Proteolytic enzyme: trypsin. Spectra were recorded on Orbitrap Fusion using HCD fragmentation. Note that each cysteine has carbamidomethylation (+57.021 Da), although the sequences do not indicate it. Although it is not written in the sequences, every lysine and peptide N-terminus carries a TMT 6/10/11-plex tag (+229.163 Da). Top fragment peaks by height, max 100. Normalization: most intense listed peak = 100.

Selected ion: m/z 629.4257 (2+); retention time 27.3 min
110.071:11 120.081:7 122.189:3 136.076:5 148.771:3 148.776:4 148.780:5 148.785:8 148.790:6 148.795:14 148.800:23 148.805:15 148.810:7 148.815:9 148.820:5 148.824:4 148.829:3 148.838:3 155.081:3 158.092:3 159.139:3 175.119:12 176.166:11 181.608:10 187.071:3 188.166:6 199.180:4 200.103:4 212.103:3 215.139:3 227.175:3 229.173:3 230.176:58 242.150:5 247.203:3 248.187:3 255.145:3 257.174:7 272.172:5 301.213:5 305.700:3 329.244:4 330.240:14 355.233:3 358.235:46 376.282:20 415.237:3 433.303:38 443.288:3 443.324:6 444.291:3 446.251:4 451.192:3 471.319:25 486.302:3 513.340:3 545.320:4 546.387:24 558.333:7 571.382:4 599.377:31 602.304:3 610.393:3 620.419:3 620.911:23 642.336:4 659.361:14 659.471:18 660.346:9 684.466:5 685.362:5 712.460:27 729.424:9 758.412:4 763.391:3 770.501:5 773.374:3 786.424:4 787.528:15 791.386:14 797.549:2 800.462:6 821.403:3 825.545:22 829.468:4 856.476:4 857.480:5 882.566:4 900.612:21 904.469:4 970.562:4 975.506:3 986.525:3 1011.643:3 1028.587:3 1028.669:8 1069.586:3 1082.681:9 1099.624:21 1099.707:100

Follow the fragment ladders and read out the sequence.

The precursor is at m/z 629.4257, its charge is 2+, and its neutral mass is 1256.837 Da.

y ions in order from the C-terminus, measured from water plus a proton (19.018):
y1 376.282: +357.264 = K(+229.16)
y2 433.303: +57.021 = G
y3 546.387: +113.084 = L/I
y4 659.471: +113.084 = L/I
y5 787.528: +128.057 = Q
y6 900.612: +113.084 = L/I
From the last y ion to the intact peptide (MH+): 357.23 = Q with the terminal +229.16

b-ion ladder, read starting at the N-terminus, from a single proton (1.007):
b1 358.235: +357.228 = Q with the terminal +229.16
b2 471.319: +113.084 = L/I
b3 599.377: +128.058 = Q
b4 712.460: +113.083 = L/I
b5 825.545: +113.085 = L/I
b6 882.566: +57.021 = G
Taking water and the last b ion from MH+ leaves 357.27 = K(+229.16)

matched_peptide = QLQLIGK; calculated_mass = 1256.822 Da. These steps cannot tell L from I.

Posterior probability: 98%
Ion assignments:
y4++: 330.240
b1: 358.235
y1: 376.282
y2: 433.303
a2: 443.324
b2: 471.319
y3: 546.387
a3: 571.382
b3: 599.377
parent-H2O++: 620.419
parent-NH3++: 620.911
y4: 659.471
a4: 684.466
b4: 712.460
y5-NH3: 770.501
y5: 787.528
a5: 797.549
b5: 825.545
b6: 882.566
y6: 900.612